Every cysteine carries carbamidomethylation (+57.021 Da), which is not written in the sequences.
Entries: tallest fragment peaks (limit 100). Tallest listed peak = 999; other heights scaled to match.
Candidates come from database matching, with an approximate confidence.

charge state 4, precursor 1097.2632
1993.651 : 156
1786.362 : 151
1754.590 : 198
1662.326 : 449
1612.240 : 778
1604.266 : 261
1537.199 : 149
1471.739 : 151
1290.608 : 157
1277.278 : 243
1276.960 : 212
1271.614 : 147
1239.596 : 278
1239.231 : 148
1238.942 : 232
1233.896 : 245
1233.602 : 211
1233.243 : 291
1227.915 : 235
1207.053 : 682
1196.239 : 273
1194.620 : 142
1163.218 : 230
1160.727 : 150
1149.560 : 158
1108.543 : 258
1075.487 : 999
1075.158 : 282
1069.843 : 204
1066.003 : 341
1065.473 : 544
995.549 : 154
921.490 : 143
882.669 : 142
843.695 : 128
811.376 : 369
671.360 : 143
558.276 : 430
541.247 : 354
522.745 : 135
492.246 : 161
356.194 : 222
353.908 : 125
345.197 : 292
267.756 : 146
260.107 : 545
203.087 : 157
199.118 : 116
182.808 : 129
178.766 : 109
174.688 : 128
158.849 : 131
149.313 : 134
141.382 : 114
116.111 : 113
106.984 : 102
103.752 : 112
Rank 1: MAGLNAIQTYVPWNFHEPWPGQYQFSEDHDVEYFLR with an M+1 precursor
ID confidence: 60%
Alternatives: none close
Fragment matches:
mz,ion
1065.473,y17^2+
1207.053,y19^2+
1612.240,y25^2+
1075.158,y25^3+
1196.239,y28^3+
203.087,b2
260.107,b3
558.276,b6
671.360,b7
541.247,b6-NH3
356.194,AGLN internal
492.246,QTYV internal
1075.487,y25^3+ 13C

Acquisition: Origin (species): Homo sapiens. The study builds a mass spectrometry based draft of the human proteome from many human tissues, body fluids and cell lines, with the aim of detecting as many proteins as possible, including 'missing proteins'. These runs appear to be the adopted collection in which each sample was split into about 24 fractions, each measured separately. Digestion was done with trypsin. Fragmentation: HCD.